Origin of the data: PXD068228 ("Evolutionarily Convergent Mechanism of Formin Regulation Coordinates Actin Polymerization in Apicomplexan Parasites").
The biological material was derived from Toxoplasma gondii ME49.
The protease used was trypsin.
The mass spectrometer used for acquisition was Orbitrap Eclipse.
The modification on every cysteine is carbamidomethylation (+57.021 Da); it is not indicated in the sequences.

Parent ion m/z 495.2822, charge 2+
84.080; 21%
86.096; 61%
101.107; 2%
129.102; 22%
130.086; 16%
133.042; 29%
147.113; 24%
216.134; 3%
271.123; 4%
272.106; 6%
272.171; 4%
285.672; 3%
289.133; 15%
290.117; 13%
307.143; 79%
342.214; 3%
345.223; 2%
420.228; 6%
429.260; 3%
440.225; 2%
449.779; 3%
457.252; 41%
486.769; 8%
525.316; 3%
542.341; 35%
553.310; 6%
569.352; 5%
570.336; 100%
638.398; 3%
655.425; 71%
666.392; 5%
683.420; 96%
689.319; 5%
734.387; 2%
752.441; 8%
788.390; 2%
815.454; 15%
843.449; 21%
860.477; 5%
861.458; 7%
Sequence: RVSNLICK (confidence 99%)
Mods: only the fixed ones | Precursor mass error: +1.1 ppm | Protein match: Ribosomal protein RPS18 (RPS18, A0A125YQU0) | Order not shown by the fragments: R1-V2, S3-N4
Peak assignments:
84.080 Imm-K-NH3
86.096 Imm-L/I
101.107 Imm-K
129.102 y1-H2O
130.086 y1-NH3
133.042 Imm-C(cam)
147.113 y1
285.672 b5^2+
289.133 y2-H2O
290.117 y2-NH3
307.143 y2
342.214 b6^2+
420.228 y3
429.260 a4
440.225 b4-NH3
457.252 b4
486.769 precursor-NH3^2+
542.341 a5
553.310 b5-NH3
570.336 b5
655.425 a6
666.392 b6-NH3
683.420 b6
734.387 y6
815.454 a7
843.449 b7